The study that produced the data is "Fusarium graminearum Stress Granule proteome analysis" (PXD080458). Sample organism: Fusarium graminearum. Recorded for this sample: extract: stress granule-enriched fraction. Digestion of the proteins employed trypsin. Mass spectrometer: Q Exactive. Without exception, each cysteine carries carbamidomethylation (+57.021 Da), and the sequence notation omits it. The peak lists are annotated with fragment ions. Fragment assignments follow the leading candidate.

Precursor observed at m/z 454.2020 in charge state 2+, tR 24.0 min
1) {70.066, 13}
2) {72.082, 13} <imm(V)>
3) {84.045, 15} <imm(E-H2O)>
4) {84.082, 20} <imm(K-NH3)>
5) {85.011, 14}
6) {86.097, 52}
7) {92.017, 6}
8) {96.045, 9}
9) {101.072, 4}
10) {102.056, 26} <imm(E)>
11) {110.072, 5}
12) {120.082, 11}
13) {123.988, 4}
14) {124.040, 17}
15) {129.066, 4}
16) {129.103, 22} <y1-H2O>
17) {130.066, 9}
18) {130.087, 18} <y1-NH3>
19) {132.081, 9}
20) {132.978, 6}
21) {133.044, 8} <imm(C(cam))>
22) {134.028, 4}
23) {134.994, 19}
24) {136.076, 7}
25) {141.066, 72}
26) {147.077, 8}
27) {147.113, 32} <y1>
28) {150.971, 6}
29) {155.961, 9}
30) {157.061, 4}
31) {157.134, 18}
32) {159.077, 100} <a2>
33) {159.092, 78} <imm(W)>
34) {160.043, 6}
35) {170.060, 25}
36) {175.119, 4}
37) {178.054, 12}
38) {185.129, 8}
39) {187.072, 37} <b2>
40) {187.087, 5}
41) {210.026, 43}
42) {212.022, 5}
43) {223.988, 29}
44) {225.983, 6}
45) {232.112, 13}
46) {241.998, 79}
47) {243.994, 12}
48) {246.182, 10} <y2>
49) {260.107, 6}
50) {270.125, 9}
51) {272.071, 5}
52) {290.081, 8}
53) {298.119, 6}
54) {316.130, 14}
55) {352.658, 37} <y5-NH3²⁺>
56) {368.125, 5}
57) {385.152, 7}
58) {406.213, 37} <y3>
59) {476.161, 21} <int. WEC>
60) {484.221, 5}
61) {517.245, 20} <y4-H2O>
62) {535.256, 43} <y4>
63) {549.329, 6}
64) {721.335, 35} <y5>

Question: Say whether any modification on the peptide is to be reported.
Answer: Modifications to report: none.

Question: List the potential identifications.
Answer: GEWECVK [very strong]

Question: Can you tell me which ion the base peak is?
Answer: The m/z 159.077 peak is a2, meaning the first 2 residues (GE), charge 1+, minus CO.